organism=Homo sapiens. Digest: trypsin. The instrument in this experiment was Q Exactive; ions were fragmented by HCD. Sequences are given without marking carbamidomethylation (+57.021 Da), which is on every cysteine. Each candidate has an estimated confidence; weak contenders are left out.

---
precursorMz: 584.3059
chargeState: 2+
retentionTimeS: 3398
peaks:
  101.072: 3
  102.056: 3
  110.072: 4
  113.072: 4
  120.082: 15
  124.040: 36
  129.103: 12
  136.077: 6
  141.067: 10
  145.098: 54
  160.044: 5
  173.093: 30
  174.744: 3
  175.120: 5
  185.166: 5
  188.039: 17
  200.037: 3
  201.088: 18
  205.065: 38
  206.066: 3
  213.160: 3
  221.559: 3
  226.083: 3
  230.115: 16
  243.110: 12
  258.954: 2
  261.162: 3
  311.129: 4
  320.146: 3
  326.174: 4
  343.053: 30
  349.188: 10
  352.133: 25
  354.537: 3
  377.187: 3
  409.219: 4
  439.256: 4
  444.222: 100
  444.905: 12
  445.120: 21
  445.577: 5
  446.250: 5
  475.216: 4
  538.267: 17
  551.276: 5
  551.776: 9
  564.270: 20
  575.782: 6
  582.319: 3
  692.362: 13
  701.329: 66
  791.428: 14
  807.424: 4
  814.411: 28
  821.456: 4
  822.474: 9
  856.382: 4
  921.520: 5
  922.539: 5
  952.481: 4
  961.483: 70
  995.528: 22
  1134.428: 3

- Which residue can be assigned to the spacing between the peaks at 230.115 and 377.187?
  Observed difference: 147.072. Matching residue: phenylalanine (F). Residue mass: 147.068.

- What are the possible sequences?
  TAGFVKPFTEA, 99%

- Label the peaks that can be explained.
  - 145.098: a2
- 173.093: b2
- 995.528: y9
- 564.270: y5
- 201.088: y2-H2O
- 230.115: b3
- 120.082: immonium F
- 791.428: y7
- 692.362: y6
- 349.188: a4
- 377.187: b4
- 320.146: y3
- 102.056: immonium E